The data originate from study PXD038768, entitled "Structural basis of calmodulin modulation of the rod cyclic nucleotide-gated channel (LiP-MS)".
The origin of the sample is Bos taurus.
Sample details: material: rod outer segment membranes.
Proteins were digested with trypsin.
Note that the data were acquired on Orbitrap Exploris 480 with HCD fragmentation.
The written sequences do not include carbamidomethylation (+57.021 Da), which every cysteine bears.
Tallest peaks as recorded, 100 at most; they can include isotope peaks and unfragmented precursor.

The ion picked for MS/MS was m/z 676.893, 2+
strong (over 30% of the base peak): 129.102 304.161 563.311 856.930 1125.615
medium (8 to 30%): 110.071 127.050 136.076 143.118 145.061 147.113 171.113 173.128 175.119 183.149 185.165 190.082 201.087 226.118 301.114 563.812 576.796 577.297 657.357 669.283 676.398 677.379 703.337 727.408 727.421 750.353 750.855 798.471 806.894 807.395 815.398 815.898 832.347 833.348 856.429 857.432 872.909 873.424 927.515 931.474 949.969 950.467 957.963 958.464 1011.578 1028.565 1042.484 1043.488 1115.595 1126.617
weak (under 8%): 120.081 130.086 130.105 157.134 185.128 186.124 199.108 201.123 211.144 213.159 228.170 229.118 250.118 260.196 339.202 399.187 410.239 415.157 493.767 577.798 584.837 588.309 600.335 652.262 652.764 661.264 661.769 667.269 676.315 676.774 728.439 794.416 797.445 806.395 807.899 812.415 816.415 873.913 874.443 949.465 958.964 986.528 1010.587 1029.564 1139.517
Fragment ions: 147.113 y1+, 260.196 y2+, 798.471 y7+, 927.515 y8+, 1028.565 y9+, 1125.615 y10+, 563.311 y10++, 228.170 b2+, 129.102 y1-H2O+, 130.086 y1-NH3+, 211.144 b2-NH3+, 130.105 y1-H2O+ 13C, 563.812 y10++ 13C, 1029.564 y9+ 13C, 1126.617 y10+ 13C
Top candidate: KVPTEAPQLELK (confident)
Modifications: none; Calculated mass: 1351.7711 Da; Backbone bonds with an ion: 6 of 11; Organism: Bos taurus; Stretches of unproven order: K1-V2, A6-E10